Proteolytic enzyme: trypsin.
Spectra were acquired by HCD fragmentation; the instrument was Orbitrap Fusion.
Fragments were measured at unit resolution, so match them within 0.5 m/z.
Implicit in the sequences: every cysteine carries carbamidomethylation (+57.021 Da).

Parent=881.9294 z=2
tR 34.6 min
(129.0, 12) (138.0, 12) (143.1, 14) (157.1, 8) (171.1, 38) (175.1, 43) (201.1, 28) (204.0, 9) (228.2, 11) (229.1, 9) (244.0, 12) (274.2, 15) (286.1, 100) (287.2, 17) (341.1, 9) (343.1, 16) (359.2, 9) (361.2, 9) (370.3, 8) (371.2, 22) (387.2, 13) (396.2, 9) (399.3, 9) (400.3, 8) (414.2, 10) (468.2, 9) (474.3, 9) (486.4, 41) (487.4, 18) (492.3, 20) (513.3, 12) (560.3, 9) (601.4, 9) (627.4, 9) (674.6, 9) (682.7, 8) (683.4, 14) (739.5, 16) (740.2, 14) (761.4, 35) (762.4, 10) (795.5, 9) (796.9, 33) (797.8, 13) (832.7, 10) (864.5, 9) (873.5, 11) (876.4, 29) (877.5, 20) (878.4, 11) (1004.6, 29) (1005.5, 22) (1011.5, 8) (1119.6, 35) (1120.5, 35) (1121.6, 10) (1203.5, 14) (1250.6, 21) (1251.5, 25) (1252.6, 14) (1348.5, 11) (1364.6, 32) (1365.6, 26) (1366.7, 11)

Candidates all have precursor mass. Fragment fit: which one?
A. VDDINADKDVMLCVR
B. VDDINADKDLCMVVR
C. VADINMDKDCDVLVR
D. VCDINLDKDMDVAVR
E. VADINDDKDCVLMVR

Answer C: VADINMDKDCDVLVR.

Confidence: almost certain
Annotation: 175.1 y1, 274.2 y2, 387.2 y3, 486.4 y4, 601.4 y5, 761.4 y6, 876.4 y7, 1004.6 y8, 1119.6 y9, 560.3 y9^2, 1250.6 y10, 1364.6 y11, 739.5 y12^2, 796.9 y13^2, 832.7 y14^2, 171.1 b2, 286.1 b3, 399.3 b4, 513.3 b5, 157.1 y1-18, 370.3 y3-17, 143.1 a2, 371.2 a4, 487.4 y4 iso1, 762.4 y6 iso1, 877.5 y7 iso1, 1005.5 y8 iso1, 1365.6 y11 iso1